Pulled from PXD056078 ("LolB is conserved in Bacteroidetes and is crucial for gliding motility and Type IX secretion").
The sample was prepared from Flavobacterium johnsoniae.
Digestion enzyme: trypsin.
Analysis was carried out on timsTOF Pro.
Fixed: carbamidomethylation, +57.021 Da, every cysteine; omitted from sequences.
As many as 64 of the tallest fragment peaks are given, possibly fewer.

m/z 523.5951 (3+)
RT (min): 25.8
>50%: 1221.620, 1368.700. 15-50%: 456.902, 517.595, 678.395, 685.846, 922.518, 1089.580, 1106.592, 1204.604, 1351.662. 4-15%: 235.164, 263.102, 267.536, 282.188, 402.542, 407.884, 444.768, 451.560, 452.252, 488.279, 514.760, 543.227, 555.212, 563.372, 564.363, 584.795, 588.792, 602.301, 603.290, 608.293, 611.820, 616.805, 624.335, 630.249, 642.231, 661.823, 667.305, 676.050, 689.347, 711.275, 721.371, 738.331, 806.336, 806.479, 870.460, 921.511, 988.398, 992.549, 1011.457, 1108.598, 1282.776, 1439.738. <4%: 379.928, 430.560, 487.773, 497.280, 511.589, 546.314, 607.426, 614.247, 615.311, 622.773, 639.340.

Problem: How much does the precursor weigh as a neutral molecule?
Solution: Subtract 1.00728 from the m/z and multiply the result by 3: 1567.763 Da.

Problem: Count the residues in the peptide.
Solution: It has 13 residues.

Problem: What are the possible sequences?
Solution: EAFDNADKDFLKR, secure, 99%

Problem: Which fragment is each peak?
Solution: internal FD (263.102) | y4²⁺ (282.188) | y7-H2O²⁺ (452.252) | y11³⁺ (456.902) | y8-H2O²⁺ (487.773) | parent-H2O³⁺ (517.595) | y4 (563.372) | y10-H2O²⁺ (602.301) | b6-H2O (630.249) | y5 (678.395) | y6 (806.479) | y7 (921.511) | b9-H2O (988.398) | y8 (992.549) | y9-NH3 (1089.580) | y9 (1106.592) | y10-NH3 (1204.604) | y10 (1221.620) | y11-NH3 (1351.662) | y11 (1368.700) | y12 (1439.738)